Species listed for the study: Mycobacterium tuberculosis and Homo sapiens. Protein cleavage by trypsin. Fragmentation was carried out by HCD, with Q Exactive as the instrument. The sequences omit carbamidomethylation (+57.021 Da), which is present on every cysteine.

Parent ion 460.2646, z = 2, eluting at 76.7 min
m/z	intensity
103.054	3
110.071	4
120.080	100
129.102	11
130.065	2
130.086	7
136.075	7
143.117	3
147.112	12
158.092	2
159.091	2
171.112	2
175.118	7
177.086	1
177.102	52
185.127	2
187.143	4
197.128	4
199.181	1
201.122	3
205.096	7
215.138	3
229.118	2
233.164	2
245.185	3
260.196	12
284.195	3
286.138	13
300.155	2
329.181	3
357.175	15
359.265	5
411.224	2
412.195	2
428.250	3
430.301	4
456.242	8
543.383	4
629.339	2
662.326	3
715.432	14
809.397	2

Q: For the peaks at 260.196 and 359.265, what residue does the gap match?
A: Delta = 99.069; match: valine (V) (residue mass 99.068).

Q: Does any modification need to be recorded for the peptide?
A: No, none to report.

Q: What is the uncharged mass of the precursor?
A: The calculation (m/z − 1.00728) × 2 returns 918.515 Da.

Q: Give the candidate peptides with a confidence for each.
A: GFGDLAVLK
Confidence: confident
Competing matches: none

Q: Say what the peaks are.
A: y(1) +K at 147.112, y(2) +L at 260.196, y(3) +V at 359.265, y(4) +A at 430.301, y(5) +L at 543.383, y(7) +GD at 715.432, b(2) +GF at 205.096, y(1)-H2O at 129.102, y(1)-NH3 at 130.086, a(2) at 177.102, internal AV-CO at 143.117, internal AV at 171.112, internal LA at 185.127, internal DL-CO at 201.122, internal DL at 229.118, internal LAV at 284.195, internal GDL at 286.138, internal DLA at 300.155, internal GDLA at 357.175, imm. F at 120.080